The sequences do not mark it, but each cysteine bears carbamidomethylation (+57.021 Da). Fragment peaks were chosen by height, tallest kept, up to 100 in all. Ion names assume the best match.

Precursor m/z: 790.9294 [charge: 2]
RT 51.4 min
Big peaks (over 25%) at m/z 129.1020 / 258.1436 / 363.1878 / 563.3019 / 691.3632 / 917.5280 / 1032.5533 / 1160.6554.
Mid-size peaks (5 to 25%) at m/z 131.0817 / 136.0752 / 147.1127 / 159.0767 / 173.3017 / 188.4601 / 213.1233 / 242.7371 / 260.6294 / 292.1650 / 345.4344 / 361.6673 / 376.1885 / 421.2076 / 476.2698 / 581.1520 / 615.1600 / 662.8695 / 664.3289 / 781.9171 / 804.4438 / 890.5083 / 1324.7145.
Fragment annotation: 129.1020 is y1-H2O, 131.0817 is a2, 136.0752 is immonium Y, 147.1127 is y1, 159.0767 is b2, 258.1436 is b3, 292.1650 is internal-YK, 363.1878 is y3, 421.2076 is b4, 476.2698 is y4, 563.3019 is y5, 664.3289 is b6, 691.3632 is y6, 781.9171 is precursor-H2O++, 804.4438 is y7, 890.5083 is b8, 917.5280 is y8, 1032.5533 is y9, 1160.6554 is y10
Candidates, best first:
1. SAVYKDLLQSLSEK - 0.99
Elemental formula: C70H117N17O24
Calculated mass: 1579.8457 Da
Precursor mass error: -0.9 ppm
Matched intensity: 84%
Cleavages seen: 11 of 13
Observed mass: 1579.844 Da

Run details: The sample originates from Homo sapiens. Fragmented using HCD.